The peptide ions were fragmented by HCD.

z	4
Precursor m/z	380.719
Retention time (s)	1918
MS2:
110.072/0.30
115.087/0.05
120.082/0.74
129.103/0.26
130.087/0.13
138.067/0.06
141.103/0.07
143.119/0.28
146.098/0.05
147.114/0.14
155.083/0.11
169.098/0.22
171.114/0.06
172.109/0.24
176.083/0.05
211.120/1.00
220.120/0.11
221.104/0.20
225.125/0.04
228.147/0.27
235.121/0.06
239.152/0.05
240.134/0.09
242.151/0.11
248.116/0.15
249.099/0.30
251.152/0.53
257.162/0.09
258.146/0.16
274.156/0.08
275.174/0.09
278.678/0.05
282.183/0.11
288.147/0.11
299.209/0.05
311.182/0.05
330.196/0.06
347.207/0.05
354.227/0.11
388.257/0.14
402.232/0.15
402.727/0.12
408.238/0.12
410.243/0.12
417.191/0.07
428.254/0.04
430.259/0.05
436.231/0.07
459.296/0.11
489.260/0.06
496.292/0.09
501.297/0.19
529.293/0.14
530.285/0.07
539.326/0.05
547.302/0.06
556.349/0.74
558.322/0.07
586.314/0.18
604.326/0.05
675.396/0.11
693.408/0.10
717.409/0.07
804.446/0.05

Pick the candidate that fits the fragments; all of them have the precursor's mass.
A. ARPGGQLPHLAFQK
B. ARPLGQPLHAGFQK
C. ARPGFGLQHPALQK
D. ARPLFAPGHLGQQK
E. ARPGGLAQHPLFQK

The answer is C, ARPGFGLQHPALQK.

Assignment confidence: 99%
Peak annotations:
  147.114 y1
  275.174 y2
  388.257 y3
  459.296 y4
  556.349 y5
  278.678 y5²⁺
  693.408 y6
  347.207 y6²⁺
  496.292 y9²⁺
  228.147 b2
  529.293 b5
  586.314 b6
  129.103 y1-H2O
  130.087 y1-NH3
  257.162 y2-H2O
  258.146 y2-NH3
  539.326 y5-NH3
  804.446 y7-NH3
  402.727 y7-NH3²⁺
  211.120 b2-NH3
  501.297 a5
  558.322 a6
  141.103 internal PA-CO
  143.119 internal GL-CO
  155.083 internal PG
  169.098 internal PA
  171.114 internal GL
  235.121 internal HP
  242.151 internal LQ
  282.183 internal PAL
  311.182 internal RPG
  410.243 internal PALQ
  436.231 internal GLQH
  110.072 imm H
  120.082 imm F